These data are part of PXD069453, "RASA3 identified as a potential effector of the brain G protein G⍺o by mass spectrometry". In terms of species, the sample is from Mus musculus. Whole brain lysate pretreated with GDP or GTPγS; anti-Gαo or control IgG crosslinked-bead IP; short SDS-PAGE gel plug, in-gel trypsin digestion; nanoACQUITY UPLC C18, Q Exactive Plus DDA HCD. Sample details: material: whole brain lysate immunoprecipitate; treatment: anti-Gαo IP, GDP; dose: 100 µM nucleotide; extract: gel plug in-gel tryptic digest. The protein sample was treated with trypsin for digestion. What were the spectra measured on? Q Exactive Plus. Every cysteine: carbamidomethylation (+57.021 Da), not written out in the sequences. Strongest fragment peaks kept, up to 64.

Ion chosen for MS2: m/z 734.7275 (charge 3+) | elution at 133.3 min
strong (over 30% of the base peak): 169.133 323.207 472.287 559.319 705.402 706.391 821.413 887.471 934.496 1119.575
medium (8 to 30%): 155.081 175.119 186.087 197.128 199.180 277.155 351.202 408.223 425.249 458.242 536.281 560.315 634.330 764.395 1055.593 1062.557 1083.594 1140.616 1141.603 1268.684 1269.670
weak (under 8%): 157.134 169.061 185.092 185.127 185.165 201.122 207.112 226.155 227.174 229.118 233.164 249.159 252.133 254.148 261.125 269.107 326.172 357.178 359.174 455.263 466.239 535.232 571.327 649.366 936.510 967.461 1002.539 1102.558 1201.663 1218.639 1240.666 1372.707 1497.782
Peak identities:
* 155.081 = internal-PG
* 169.133 = internal-VP-CO
* 175.119 = y1
* 185.092 = a2
* 186.087 = internal-GQ
* 197.128 = internal-VP
* 201.122 = internal-VT
* 229.118 = internal-LD
* 252.133 = internal-PGP
* 254.148 = internal-VPG
* 351.202 = internal-VPGP
* 357.178 = internal-QLD
* 408.223 = internal-PGPVG
* 455.263 = y4-NH3
* 466.239 = b4
* 472.287 = y4
* 536.281 = internal-PGPVGQ
* 559.319 = y5
* 634.330 = b6
* 706.391 = y6
* 821.413 = y7
* 887.471 = b9
* 934.496 = y8
* 1055.593 = a11
* 1062.557 = y9
* 1083.594 = b11
* 1102.558 = y10-NH3
* 1119.575 = y10
* 1140.616 = b12
* 1218.639 = y11
Top candidate: (-17.03)-QTPRPAVPGPVGQLDFSPVTR
Est. probability: 0.99
Modifications: cyclisation to pyroglutamate on the N-terminus; Chemical formula: C99H156N28O29; Calculated mass: 2201.1593 Da; Error: +0.6 ppm; Bond coverage: 12 of 20; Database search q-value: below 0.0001; Protein match: Ankyrin-2 (Ank2, Q8C8R3); Neutral mass: 2201.161 Da